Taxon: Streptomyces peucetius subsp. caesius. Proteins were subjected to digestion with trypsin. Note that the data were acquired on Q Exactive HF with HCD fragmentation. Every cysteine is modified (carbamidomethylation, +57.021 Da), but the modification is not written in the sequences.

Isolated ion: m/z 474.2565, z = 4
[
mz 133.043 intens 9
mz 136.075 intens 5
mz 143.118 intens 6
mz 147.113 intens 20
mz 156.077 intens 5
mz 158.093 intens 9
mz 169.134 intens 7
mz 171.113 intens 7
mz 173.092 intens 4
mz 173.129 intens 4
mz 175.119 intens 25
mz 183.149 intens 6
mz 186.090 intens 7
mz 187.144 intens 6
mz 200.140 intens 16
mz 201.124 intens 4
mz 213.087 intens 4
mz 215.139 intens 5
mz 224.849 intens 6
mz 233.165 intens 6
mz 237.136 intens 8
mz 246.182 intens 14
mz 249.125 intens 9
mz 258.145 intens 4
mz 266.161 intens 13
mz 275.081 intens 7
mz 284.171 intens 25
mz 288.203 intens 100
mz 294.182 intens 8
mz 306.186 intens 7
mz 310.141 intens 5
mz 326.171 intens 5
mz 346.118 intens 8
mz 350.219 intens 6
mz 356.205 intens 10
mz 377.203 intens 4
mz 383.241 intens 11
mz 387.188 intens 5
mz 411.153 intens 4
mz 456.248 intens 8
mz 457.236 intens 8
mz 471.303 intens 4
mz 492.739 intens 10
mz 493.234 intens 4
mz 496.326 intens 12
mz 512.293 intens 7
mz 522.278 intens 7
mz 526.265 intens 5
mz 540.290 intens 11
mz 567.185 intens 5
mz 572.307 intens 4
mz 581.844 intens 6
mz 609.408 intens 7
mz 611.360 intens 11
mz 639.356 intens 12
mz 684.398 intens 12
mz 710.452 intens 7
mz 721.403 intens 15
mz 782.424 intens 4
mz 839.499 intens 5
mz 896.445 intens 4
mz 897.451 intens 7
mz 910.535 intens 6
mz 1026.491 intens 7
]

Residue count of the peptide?
Peptide length = 17 residues.

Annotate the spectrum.
m/z 147.113: y1
m/z 284.171: y2
m/z 383.241: y3
m/z 496.326: y4
m/z 609.408: y5
m/z 710.452: y6
m/z 839.499: y7
m/z 910.535: y8
m/z 356.205: b3
m/z 540.290: b5
m/z 639.356: b6
m/z 492.739: b9^2
m/z 266.161: y2-H2O
m/z 522.278: b5-H2O
m/z 512.293: a5
m/z 611.360: a6
m/z 346.118: internal-CNA
m/z 350.219: internal-LVH
m/z 133.043: Imm-C(cam)

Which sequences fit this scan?
AQRPSVCNAAETLLVHK, secure

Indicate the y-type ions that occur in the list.
y1, y2, y3, y4, y5, y6, y7 and y8.